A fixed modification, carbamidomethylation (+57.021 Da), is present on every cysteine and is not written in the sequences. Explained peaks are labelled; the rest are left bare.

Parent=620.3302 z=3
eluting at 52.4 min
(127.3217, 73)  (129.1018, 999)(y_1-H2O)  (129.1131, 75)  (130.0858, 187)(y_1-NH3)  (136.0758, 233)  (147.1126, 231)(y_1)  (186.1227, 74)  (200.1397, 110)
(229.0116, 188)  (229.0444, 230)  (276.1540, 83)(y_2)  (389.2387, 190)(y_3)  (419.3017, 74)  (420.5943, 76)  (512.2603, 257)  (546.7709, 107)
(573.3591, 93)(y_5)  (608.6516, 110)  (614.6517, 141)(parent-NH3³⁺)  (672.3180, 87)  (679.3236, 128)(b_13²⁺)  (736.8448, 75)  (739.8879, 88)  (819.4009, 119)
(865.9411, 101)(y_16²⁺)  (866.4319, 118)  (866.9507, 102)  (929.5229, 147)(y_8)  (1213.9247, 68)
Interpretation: KSEDDGIGKENLAILEK
Assignment confidence: probable, 90%
Competing matches: none in contention
PTMs: none; Elemental formula: C79H135N21O30; Calculated mass: 1857.9684 Da; Share of listed intensity explained: 50%; Bonds covered: 7 of 16; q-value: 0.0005; Taxon: Homo sapiens; Stretches of unproven order: S2-K9, E10-L12

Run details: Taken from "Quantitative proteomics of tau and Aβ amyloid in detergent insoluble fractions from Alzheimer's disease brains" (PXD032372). Sample organism: Homo sapiens. The peptides come from proteins digested with trypsin. Instrument: Orbitrap Eclipse, HCD.